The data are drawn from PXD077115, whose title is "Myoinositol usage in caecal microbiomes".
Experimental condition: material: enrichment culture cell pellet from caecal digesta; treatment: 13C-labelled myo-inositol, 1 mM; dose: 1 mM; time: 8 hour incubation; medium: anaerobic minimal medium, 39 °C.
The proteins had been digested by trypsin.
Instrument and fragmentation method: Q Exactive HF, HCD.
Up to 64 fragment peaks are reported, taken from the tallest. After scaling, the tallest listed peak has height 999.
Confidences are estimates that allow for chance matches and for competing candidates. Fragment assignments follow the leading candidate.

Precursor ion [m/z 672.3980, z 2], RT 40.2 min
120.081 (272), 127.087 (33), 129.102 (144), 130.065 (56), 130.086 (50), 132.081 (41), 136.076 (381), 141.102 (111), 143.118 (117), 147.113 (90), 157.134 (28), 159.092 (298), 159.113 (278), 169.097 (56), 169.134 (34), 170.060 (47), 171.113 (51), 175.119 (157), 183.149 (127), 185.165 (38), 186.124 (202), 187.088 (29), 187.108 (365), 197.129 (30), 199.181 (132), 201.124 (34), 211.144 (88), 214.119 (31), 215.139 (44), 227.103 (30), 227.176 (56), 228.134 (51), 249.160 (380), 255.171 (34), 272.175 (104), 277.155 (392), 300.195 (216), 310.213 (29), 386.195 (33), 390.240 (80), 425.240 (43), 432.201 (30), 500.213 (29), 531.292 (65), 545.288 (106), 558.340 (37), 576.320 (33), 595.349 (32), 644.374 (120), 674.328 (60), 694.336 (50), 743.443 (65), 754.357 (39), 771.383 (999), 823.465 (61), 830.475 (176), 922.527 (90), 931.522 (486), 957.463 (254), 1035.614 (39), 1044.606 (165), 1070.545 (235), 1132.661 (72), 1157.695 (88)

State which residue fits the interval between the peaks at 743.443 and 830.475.
The distance between the peaks is 87.032, which fits the residue mass of serine (S), 87.032.

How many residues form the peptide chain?
The peptide is 12 residues long.

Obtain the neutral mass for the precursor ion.
It comes to 1342.781 Da, via (m/z − 1.00728) × 2.

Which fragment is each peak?
* 175.119 = y1
* 531.292 = y4
* 644.374 = y5
* 743.443 = y6
* 830.475 = y7
* 931.522 = y8
* 1044.606 = y9
* 1157.695 = y10
* 187.108 = b2
* 300.195 = b3
* 169.097 = b2-H2O
* 159.113 = a2

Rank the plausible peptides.
* SVLITSVLNLER: 0.99

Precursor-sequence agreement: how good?
The expected m/z is 672.3983, making the error -0.4 ppm.

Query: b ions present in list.
b2 and b3.

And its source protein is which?
Acyl-coenzyme A thioesterase 8 (ACOT8, A0A8V0YMJ0), residues 82 to 93.